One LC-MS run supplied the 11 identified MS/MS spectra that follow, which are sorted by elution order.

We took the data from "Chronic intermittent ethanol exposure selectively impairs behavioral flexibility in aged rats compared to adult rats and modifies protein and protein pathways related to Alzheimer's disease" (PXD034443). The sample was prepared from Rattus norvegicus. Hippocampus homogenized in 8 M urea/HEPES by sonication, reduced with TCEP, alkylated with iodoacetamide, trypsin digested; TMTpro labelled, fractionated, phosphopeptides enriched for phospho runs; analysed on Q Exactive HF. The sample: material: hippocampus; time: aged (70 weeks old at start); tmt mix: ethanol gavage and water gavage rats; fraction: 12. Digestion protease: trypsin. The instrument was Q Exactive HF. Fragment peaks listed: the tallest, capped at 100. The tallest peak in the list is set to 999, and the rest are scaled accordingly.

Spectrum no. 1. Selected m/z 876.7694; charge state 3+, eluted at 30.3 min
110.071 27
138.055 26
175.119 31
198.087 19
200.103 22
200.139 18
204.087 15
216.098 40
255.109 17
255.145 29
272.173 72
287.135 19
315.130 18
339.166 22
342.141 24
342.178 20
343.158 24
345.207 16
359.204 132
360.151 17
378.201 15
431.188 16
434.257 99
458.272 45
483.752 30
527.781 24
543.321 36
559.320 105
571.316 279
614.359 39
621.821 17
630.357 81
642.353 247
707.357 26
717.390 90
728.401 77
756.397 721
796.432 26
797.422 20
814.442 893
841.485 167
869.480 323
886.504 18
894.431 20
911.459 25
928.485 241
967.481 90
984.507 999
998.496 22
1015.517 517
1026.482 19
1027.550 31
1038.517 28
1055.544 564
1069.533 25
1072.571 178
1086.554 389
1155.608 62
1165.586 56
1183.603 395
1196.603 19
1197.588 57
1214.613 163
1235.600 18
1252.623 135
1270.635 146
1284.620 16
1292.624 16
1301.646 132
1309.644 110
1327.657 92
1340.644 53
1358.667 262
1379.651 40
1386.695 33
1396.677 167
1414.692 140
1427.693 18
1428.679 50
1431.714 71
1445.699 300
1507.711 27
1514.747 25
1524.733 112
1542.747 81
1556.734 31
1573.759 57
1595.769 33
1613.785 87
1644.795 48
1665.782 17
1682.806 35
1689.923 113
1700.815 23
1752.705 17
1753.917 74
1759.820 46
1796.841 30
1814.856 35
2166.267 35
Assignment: [TMTpro]-EHANIDAQSGSQASNPSATVSPR
Confidence: almost certain
Modified residues: a TMTpro tag on the N-terminus
Share of listed intensity explained: 91%
Order taken from the database: none
Assignments: 984.507 (b(6)), 814.442 (y(8)), 756.397 (b(4)), 1055.544 (b(7)), 1015.517 (y(10)), 1183.603 (b(8)), 1086.554 (y(11)), 869.480 (b(5)), 1445.699 (y(15)), 571.316 (b(2)), 1358.667 (y(14)), 642.353 (b(3)), 928.485 (y(9)), 841.485 (a(5)), 1396.677 (b(11)-H2O), 1214.613 (y(12)), 1270.635 (b(9)), 1414.692 (b(11)), 1252.623 (b(9)-H2O), 1301.646 (y(13)), 359.204 (y(3)), 1524.733 (b(12)-H2O), 1309.644 (b(10)-H2O), 559.320 (y(5)), 434.257 (b(1)), 1327.657 (b(10)), 717.390 (y(7)), 967.481 (b(6)-NH3), 1613.785 (b(13)), 630.357 (y(6)), 1542.747 (b(12)), 728.401 (a(4)), 272.173 (y(2)), 1155.608 (a(8)), 1197.588 (y(12)-NH3), 1573.759 (y(16)), 1165.586 (b(8)-H2O), 1340.644 (y(14)-H2O), 1428.679 (y(15)-NH3), 1644.795 (y(17)), 1759.820 (y(18)), 458.272 (y(4)), 216.098 (internal QS), 614.359 (a(3)), 543.321 (a(2)), 1814.856 (b(15)), 1682.806 (b(14)-H2O), 1595.769 (b(13)-H2O), 1386.695 (a(11)), 175.119 (y(1)), 1556.734 (y(16)-NH3), 1027.550 (a(7)), 1796.841 (b(15)-H2O), 483.752 (b(6)-H2O 2+), 255.145 (y(2)-NH3), 1038.517 (b(7)-NH3), 110.071 (imm H), 796.432 (y(8)-H2O), 1514.747 (a(12)), 911.459 (y(9)-NH3), 1069.533 (y(11)-NH3), 1700.815 (b(14)), 200.103 (internal AQ), 998.496 (y(10)-NH3), 797.422 (y(8)-NH3), 342.178 (y(3)-NH3), 1026.482 (b(18)-H2O 2+), 1196.603 (y(12)-H2O), 198.087 (internal QS-H2O), 287.135 (internal AQS), 315.130 (internal DAQ), 1427.693 (y(15)-H2O), 360.151 (internal QSGS), 1284.620 (y(13)-NH3)

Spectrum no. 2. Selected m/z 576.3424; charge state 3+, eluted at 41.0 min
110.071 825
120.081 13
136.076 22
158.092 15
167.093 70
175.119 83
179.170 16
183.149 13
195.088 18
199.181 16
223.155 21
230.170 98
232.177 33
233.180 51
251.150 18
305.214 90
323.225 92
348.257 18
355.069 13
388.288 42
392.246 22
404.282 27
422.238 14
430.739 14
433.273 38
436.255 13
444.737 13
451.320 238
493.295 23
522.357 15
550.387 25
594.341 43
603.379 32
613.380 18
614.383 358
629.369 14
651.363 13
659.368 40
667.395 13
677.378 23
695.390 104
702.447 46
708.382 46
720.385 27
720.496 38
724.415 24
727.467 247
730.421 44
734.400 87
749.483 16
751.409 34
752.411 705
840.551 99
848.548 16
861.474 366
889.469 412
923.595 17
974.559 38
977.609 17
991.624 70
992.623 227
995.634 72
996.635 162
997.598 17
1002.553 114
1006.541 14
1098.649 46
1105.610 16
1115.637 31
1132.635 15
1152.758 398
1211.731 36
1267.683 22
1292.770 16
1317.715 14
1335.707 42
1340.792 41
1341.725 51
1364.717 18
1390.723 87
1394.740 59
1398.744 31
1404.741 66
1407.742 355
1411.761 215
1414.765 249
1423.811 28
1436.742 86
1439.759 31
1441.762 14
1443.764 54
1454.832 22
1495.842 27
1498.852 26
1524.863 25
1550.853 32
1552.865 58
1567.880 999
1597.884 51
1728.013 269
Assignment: [TMTpro]-MK[TMTpro]ETLQNVR
Confidence: highly likely
Modified residues: a TMTpro tag on the N-terminus and a TMTpro tag on K2
Share of listed intensity explained: 4%
Order taken from the database: K2-E3, Q6-V8
Assignments: 305.214 (tag ion), 175.119 (y(1)), 1098.649 (b(4)), 730.421 (y(6)), 1211.731 (b(5)), 997.598 (b(3)), 158.092 (y(1)-NH3), 629.369 (y(5)), 436.255 (b(1))

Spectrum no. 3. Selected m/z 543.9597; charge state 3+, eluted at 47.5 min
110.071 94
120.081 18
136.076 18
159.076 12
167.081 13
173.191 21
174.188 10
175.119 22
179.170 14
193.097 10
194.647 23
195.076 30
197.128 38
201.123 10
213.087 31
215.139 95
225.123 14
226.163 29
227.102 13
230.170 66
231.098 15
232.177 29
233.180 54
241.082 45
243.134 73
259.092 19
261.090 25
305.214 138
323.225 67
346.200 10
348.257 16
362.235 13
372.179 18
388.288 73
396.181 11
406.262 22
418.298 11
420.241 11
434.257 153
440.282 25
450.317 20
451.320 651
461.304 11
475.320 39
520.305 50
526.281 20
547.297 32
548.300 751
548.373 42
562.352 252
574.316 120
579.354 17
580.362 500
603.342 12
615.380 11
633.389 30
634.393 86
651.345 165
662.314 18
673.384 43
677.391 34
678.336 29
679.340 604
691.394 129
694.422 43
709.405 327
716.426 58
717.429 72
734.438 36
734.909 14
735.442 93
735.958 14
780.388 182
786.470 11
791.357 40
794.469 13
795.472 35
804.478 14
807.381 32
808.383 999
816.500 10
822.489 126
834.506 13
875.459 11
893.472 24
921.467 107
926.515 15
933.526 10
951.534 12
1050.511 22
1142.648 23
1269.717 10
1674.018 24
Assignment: [TMTpro]-ENMELEEK[TMTpro]
Confidence: almost certain
Modified residues: a TMTpro tag on the N-terminus and a TMTpro tag on K8
Share of listed intensity explained: 76%
Order taken from the database: none
Assignments: 808.383 (b(4)), 548.300 (b(2)), 451.320 (y(1)), 679.340 (b(3)), 580.362 (y(2)), 709.405 (y(3)), 562.352 (y(2)-H2O), 780.388 (a(4)), 651.345 (a(3)), 434.257 (b(1)), 305.214 (tag ion), 691.394 (y(3)-H2O), 822.489 (y(4)), 921.467 (b(5)), 215.139 (internal EL-CO), 243.134 (internal EL), 520.305 (a(2)), 241.082 (internal EE-H2O), 791.357 (b(4)-NH3), 226.163 (y(1) 2+), 261.090 (internal ME), 893.472 (a(5)), 1050.511 (b(6)), 406.262 (a(1)), 259.092 (internal EE), 372.179 (internal ELE), 662.314 (b(3)-NH3), 231.098 (internal EE-CO), 225.123 (internal EL-H2O), 804.478 (y(4)-H2O), 951.534 (y(5)), 346.200 (y(3)-H2O 2+), 933.526 (y(5)-H2O)

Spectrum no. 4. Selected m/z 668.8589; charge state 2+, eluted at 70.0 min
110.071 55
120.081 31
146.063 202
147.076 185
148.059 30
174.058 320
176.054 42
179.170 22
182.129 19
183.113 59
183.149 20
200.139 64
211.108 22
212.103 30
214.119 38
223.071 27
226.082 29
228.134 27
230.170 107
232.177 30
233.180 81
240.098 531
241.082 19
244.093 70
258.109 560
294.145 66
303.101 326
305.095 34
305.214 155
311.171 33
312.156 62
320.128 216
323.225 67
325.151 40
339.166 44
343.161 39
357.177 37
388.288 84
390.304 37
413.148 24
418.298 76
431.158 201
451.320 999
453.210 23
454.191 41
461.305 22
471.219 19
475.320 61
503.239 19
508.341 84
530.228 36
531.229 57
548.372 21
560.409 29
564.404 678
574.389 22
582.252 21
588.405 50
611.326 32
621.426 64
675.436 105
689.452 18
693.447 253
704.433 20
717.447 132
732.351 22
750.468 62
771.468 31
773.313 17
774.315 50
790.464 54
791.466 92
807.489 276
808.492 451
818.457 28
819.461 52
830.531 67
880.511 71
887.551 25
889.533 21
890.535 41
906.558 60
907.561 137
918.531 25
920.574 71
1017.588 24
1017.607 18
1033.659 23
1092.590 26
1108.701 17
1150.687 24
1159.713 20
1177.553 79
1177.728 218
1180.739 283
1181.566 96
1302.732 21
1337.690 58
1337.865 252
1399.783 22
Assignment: [Acetyl]-MEQVNELK[TMTpro]
Confidence: almost certain
Modified residues: acetylation on the N-terminus and a TMTpro tag on K8
Share of listed intensity explained: 40%
Order taken from the database: none
Assignments: 451.320 (y(1)), 564.404 (y(2)), 303.101 (b(2)), 174.058 (b(1)), 807.489 (y(4)), 693.447 (y(3)), 146.063 (a(1)), 431.158 (b(3)), 305.214 (tag ion), 675.436 (y(3)-H2O), 906.558 (y(5)), 790.464 (y(4)-NH3), 339.166 (internal EQV-H2O), 325.151 (internal VNE-H2O), 343.161 (internal VNE), 357.177 (internal EQV), 530.228 (b(4)), 413.148 (b(3)-H2O), 1017.588 (y(6)-NH3), 889.533 (y(5)-NH3), 471.219 (internal EQVN), 773.313 (b(6))

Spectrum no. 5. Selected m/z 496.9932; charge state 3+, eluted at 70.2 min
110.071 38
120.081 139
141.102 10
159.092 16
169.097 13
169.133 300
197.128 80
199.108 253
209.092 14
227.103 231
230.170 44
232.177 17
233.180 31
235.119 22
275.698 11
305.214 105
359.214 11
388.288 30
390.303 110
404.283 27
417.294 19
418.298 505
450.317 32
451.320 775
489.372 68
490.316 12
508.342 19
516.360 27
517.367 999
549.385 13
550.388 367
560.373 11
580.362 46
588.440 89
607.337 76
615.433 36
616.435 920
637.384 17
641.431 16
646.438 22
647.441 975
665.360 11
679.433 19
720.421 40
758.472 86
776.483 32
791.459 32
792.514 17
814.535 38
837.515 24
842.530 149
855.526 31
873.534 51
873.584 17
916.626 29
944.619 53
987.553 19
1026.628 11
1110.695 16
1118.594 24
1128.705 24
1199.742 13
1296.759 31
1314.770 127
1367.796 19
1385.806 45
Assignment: [TMTpro]-LVVPEPVK[TMTpro]
Confidence: almost certain
Modified residues: a TMTpro tag on the N-terminus and a TMTpro tag on K8
Share of listed intensity explained: 82%
Order taken from the database: none
Assignments: 517.367 (b(2)), 647.441 (y(3)), 616.435 (b(3)), 451.320 (y(1)), 418.298 (b(1)), 550.388 (y(2)), 169.133 (internal VP-CO), 199.108 (internal PE-CO), 227.103 (internal PE), 842.530 (b(5)), 390.303 (a(1)), 305.214 (tag ion), 588.440 (a(3)), 758.472 (y(4)-H2O), 197.128 (internal VP), 489.372 (a(2)), 873.534 (y(5)), 814.535 (a(5)), 776.483 (y(4)), 855.526 (y(5)-H2O), 209.092 (internal PE-H2O), 275.698 (y(2) 2+)

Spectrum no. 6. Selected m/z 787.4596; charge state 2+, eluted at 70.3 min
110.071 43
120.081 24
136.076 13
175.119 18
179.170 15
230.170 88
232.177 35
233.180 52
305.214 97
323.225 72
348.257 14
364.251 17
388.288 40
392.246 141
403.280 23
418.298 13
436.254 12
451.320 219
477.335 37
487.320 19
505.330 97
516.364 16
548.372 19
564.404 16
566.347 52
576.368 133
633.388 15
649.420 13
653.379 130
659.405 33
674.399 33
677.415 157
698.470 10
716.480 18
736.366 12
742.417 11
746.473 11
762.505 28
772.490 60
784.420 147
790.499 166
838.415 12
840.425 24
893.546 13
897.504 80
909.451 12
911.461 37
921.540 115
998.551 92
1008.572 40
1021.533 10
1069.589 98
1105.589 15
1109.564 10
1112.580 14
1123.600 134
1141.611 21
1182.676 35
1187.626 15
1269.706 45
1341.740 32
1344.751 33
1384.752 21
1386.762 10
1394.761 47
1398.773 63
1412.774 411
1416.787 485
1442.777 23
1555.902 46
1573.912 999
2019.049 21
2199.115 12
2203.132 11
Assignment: [TMTpro]-SIATLMSDK[TMTpro]
Confidence: almost certain
Modified residues: a TMTpro tag on the N-terminus and a TMTpro tag on K9
Share of listed intensity explained: 61%
Order taken from the database: none
Assignments: 1573.912 (precursor), 451.320 (y(1)), 790.499 (b(5)), 677.415 (b(4)), 784.420 (y(4)), 392.246 (b(1)), 1123.600 (b(8)), 576.368 (b(3)), 653.379 (y(3)), 921.540 (b(6)), 1069.589 (y(7)), 305.214 (tag ion), 505.330 (b(2)), 998.551 (y(6)), 897.504 (y(5)), 772.490 (b(5)-H2O), 566.347 (y(2)), 1008.572 (b(7)), 477.335 (a(2)), 1182.676 (y(8)), 659.405 (b(4)-H2O), 762.505 (a(5)), 548.372 (a(3)), 487.320 (b(2)-H2O), 364.251 (a(1)), 1105.589 (b(8)-H2O), 649.420 (a(4)), 893.546 (a(6))

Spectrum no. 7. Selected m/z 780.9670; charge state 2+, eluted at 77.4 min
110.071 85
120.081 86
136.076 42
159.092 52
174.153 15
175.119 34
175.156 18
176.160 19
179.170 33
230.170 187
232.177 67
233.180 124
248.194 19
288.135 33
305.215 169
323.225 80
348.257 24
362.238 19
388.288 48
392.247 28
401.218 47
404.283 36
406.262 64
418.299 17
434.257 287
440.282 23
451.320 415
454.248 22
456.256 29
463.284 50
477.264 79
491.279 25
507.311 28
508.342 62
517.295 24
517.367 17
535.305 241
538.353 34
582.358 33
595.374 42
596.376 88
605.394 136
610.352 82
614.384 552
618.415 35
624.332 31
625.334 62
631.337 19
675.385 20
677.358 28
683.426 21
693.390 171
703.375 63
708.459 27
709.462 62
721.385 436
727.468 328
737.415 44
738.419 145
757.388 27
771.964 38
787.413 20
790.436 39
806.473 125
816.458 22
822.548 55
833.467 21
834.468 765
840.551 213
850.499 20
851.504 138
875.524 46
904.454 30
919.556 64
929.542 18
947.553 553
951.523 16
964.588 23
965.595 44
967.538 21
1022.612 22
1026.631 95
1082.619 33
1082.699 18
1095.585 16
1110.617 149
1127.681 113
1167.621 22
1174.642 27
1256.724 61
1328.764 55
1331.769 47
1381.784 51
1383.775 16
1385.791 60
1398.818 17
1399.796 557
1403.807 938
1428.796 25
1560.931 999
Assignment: [TMTpro]-ETWLIYK[TMTpro]
Confidence: almost certain
Modified residues: a TMTpro tag on the N-terminus and a TMTpro tag on K7
Share of listed intensity explained: 59%
Order taken from the database: none
Assignments: 1560.931 (precursor), 834.468 (b(4)), 947.553 (b(5)), 614.384 (y(2)), 721.385 (b(3)), 451.320 (y(1)), 727.468 (y(3)), 434.257 (b(1)), 535.305 (b(2)), 840.551 (y(4)), 693.390 (a(3)), 305.215 (tag ion), 1110.617 (b(6)), 806.473 (a(4)), 1127.681 (y(6)), 1026.631 (y(5)), 596.376 (y(2)-H2O), 919.556 (a(5)), 406.262 (a(1)), 703.375 (b(3)-H2O), 709.462 (y(3)-H2O), 159.092 (imm W), 401.218 (internal TWL), 136.076 (imm Y), 771.964 (precursor-H2O 2+), 1082.619 (a(6)), 288.135 (internal TW), 507.311 (a(2)), 517.295 (b(2)-H2O), 816.458 (b(4)-H2O), 929.542 (b(5)-H2O)
Further peaks fit a co-eluting peptide: [TMTpro]-GDFIIIGSK[TMTpro]/2 at m/z 779.48, with 477.264 (b(2)), 538.353 (y(2)), 595.374 (y(3)), 624.332 (b(3)), 708.459 (y(4)), 737.415 (b(4)), 850.499 (b(5))

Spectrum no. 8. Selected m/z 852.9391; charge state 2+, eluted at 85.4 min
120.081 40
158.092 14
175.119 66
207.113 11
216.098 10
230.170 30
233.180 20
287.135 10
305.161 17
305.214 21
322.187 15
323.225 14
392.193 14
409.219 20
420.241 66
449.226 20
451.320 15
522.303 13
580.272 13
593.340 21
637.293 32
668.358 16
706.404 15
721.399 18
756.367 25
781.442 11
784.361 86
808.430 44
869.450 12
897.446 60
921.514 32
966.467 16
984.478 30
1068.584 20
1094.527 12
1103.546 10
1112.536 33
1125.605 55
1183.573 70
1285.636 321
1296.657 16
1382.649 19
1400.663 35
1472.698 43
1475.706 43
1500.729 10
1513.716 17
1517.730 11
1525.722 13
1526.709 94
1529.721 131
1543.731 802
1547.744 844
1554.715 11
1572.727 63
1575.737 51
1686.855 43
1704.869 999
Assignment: [TMTpro]-DC[Carbamidomethyl]GFLSQALSFR
Confidence: almost certain
Modified residues: a TMTpro tag on the N-terminus and carbamidomethylation on C2
Share of listed intensity explained: 48%
Order taken from the database: none
Assignments: 1704.869 (precursor), 1285.636 (y(11)), 784.361 (b(4)), 1183.573 (b(8)), 420.241 (b(1)), 175.119 (y(1)), 897.446 (b(5)), 1125.605 (y(10)), 808.430 (y(7)), 120.081 (imm F), 1112.536 (b(7)), 921.514 (y(8)), 637.293 (b(3)), 984.478 (b(6)), 756.367 (a(4)), 593.340 (y(5)), 305.214 (tag ion), 409.219 (y(3)), 1068.584 (y(9)), 721.399 (y(6)), 305.161 (y(2)-NH3), 966.467 (b(6)-H2O), 1296.657 (b(9)), 322.187 (y(2)), 158.092 (y(1)-NH3), 392.193 (y(3)-NH3), 522.303 (y(4)), 580.272 (b(2)), 1094.527 (b(7)-H2O), 869.450 (a(5)), 287.135 (internal SQA)

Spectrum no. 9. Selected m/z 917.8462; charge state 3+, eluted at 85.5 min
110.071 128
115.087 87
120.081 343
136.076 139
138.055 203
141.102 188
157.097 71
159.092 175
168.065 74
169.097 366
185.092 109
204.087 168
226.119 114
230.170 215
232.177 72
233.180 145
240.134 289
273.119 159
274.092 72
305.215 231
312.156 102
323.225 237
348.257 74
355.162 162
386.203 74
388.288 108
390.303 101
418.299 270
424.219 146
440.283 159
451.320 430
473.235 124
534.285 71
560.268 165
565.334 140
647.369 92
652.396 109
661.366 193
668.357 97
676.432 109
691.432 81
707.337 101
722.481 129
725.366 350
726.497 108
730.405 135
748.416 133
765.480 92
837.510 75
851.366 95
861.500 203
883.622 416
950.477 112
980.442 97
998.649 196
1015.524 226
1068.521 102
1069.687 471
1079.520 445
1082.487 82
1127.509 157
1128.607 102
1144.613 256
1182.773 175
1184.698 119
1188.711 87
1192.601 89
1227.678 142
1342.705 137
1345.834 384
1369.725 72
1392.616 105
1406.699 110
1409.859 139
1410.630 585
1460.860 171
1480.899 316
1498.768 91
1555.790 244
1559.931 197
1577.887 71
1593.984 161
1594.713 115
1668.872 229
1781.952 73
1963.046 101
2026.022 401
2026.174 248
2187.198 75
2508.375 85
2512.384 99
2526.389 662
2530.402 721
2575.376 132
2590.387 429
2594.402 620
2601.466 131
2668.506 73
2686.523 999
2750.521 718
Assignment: [TMTpro]-LM[Oxidation]C[Carbamidomethyl]PQEIVDYIADK[TMTpro]K[TMTpro]
Confidence: almost certain
Modified residues: a TMTpro tag on the N-terminus, oxidation on M2, carbamidomethylation on C3, a TMTpro tag on K14 and a TMTpro tag on K15
Share of listed intensity explained: 28%
Order taken from the database: P4-Q5
Assignments: 1069.687 (y(4)), 1079.520 (b(6)), 451.320 (y(1)), 883.622 (y(2)), 1345.834 (y(6)), 725.366 (b(3)), 418.299 (b(1)), 305.215 (tag ion), 1015.524 (b(6)-CH4SO), 1559.931 (y(8)), 998.649 (y(3)), 661.366 (b(3)-CH4SO), 1182.773 (y(5)), 1460.860 (y(7)), 355.162 (internal PQE), 1227.678 (b(8)-CH4SO), 565.334 (b(2)), 136.076 (imm Y), 1342.705 (b(9)-CH4SO), 950.477 (b(5)), 1406.699 (b(9)), 1128.607 (b(7)-CH4SO), 390.303 (a(1)), 1192.601 (b(7)), 2187.198 (y(13))

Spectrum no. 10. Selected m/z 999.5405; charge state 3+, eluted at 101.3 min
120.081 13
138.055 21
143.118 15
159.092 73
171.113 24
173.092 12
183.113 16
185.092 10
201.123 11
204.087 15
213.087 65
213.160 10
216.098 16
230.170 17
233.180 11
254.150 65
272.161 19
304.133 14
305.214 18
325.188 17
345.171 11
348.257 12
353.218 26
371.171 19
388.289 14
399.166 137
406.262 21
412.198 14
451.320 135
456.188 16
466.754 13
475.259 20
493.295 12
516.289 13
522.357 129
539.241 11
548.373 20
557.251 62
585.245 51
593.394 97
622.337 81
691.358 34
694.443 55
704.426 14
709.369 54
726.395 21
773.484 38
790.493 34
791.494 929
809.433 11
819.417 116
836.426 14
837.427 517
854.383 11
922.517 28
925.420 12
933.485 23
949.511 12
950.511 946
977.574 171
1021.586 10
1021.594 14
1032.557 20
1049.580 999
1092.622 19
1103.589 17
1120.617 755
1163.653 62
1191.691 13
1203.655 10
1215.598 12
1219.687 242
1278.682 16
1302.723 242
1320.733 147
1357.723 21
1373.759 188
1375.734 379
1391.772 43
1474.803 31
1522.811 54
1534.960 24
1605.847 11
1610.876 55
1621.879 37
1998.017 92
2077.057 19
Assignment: [TMTpro]-TSESQLVAVTAMVPDWWPTAAK[TMTpro]
Confidence: almost certain
Modified residues: a TMTpro tag on the N-terminus and a TMTpro tag on K22
Share of listed intensity explained: 91%
Order taken from the database: none
Assignments: 1049.580 (b(7)), 950.511 (b(6)), 791.494 (y(5)), 1120.617 (b(8)), 837.427 (b(5)), 1375.734 (y(9)), 1219.687 (b(9)), 1302.723 (b(10)-H2O), 1373.759 (b(11)-H2O), 977.574 (y(6)), 1320.733 (b(10)), 399.166 (internal PDW), 451.320 (y(1)), 522.357 (y(2)), 819.417 (b(5)-H2O), 593.394 (y(3)), 622.337 (b(3)), 159.092 (imm W), 213.087 (internal PD), 254.150 (internal AVT-H2O), 1163.653 (y(7)), 694.443 (y(4)), 1522.811 (b(12)), 709.369 (b(4)), 585.245 (internal PDWW), 1391.772 (b(11)), 773.484 (y(5)-H2O), 1621.879 (b(13)), 691.358 (b(4)-H2O), 1474.803 (y(10)), 922.517 (a(6)), 171.113 (internal VA), 933.485 (b(6)-NH3), 1357.723 (y(9)-H2O), 406.262 (b(1)), 1032.557 (b(7)-NH3), 272.161 (internal AVT), 1092.622 (a(8)), 305.214 (tag ion), 1103.589 (b(8)-NH3), 1278.682 (y(8)), 183.113 (internal VT-H2O), 216.098 (internal SQ), 143.118 (internal VA-CO), 304.133 (internal TAM), 1191.691 (a(9)), 493.295 (b(2)), 173.092 (internal TA), 809.433 (a(5)), 201.123 (internal VT), 1605.847 (y(11)), 213.160 (internal LV), 1021.586 (a(7)), 185.092 (internal PD-CO)

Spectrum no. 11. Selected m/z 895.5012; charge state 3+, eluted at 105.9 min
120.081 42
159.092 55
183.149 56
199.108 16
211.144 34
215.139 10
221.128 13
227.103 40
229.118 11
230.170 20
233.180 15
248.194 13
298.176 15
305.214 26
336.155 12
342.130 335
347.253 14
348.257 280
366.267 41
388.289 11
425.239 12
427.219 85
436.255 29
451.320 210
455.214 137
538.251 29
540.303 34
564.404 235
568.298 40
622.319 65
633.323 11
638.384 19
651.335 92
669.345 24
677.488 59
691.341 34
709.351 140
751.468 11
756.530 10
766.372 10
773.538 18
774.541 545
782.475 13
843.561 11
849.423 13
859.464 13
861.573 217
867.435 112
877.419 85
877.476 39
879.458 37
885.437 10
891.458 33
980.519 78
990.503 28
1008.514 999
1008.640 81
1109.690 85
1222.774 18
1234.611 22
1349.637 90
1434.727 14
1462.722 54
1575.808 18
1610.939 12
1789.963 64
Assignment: [TMTpro]-MGESWIPEDLLTFSPILK[TMTpro]
Confidence: almost certain
Modified residues: a TMTpro tag on the N-terminus and a TMTpro tag on K18
Share of listed intensity explained: 79%
Order taken from the database: G2-E3, W5-I6, P7-E8
Assignments: 1008.514 (b(6)), 774.541 (y(4)), 342.130 (internal PED), 564.404 (y(2)), 861.573 (y(5)), 451.320 (y(1)), 709.351 (b(4)), 455.214 (internal IPED), 1349.637 (b(9)), 877.419 (b(5)-H2O), 1109.690 (y(7)), 1008.640 (y(6)), 980.519 (a(6)), 622.319 (b(3)), 677.488 (y(3)), 183.149 (internal IP-CO), 159.092 (imm W), 1462.722 (b(10)), 120.081 (imm F), 568.298 (internal PEDLL), 227.103 (internal PE), 691.341 (b(4)-H2O), 211.144 (internal IP), 436.255 (b(1)), 990.503 (b(6)-H2O), 305.214 (tag ion), 669.345 (internal PEDLLT), 1234.611 (b(8)), 1222.774 (y(8)), 1575.808 (b(11)), 199.108 (internal PE-CO), 298.176 (internal SPI), 1434.727 (a(10)), 336.155 (internal TFS), 229.118 (internal DL), 843.561 (y(5)-H2O), 756.530 (y(4)-H2O), 215.139 (internal LT)